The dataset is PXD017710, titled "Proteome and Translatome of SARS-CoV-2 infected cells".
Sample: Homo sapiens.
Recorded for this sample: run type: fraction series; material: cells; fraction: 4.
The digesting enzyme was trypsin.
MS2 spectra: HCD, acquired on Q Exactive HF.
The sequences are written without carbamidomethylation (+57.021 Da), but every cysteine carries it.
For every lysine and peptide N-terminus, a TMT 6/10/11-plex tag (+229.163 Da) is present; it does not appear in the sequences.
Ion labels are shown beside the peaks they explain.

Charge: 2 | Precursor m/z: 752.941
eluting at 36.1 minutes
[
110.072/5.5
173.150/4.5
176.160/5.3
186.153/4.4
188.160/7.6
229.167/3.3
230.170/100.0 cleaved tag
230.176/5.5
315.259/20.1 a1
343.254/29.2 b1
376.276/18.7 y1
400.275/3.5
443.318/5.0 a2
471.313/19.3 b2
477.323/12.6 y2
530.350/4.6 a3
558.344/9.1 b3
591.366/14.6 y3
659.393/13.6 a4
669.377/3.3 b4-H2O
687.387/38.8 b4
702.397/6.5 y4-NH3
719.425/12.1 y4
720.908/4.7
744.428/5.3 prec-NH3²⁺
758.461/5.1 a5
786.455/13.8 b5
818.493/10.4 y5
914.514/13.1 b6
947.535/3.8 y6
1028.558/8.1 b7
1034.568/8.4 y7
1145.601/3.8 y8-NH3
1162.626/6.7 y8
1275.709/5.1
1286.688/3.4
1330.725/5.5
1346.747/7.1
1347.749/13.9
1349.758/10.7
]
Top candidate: LQSEVQNTK
ID confidence: confident, 99%
Could also be: none in contention
Modifications: only the fixed ones | Formula: C59[13C]8H115N15[15N]2O21 | Calculated mass: 1503.8663 Da | Bond coverage: 8 of 8 | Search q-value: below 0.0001 | Source protein: Uveal autoantigen with coiled-coil domains and ankyrin repeats (UACA, Q9BZF9) | Protein positions: 1204-1212 | Residues the ladder does not order: none